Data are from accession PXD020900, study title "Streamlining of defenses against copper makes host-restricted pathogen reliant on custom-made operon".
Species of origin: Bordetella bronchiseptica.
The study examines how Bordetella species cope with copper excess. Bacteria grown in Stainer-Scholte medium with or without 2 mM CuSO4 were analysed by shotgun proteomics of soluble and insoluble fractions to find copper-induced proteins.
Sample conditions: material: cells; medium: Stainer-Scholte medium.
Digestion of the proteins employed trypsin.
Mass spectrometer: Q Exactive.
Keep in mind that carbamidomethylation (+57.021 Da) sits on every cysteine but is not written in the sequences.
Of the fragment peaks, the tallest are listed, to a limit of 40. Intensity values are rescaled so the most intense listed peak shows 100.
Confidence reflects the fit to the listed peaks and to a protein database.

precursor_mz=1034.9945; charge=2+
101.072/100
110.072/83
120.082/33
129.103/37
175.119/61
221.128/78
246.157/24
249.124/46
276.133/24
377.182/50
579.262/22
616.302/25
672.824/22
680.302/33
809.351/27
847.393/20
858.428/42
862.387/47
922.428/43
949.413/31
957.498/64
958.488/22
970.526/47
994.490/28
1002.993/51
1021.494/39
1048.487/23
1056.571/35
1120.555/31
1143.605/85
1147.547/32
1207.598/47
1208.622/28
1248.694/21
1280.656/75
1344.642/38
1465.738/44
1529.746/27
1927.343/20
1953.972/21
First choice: TFQYGQHSVVLETGEM(+15.99)AR
How sure: confident
Calculated monoisotopic mass: 2067.9684 Da; Precursor mass error: +2.9 ppm; Matched intensity: 85%; Bonds covered: 13 of 17; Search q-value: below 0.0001; Protein's organism: Bordetella bronchiseptica; Precursor neutral mass: 2067.974 Da
Ions assigned: 101.072: imm. Q | 110.072: imm. H | 120.082: imm. F | 175.119: y1+ | 221.128: a2+ | 246.157: y2+ | 249.124: b2+ | 276.133: int FQ | 377.182: b3+ | 579.262: y5+ | 616.302: y6-CH4SO+ | 672.824: y12++ | 680.302: y6+ | 809.351: y7+ | 858.428: y8-CH4SO+ | 862.387: b7+ | 922.428: y8+ | 949.413: b8+ | 957.498: y9-CH4SO+ | 1002.993: precursor-CH4SO++ | 1021.494: y9+ | 1048.487: b9+ | 1056.571: y10-CH4SO+ | 1120.555: y10+ | 1143.605: y11-CH4SO+ | 1147.547: b10+ | 1207.598: y11+ | 1280.656: y12-CH4SO+ | 1344.642: y12+ | 1465.738: y14-CH4SO+ | 1529.746: y14+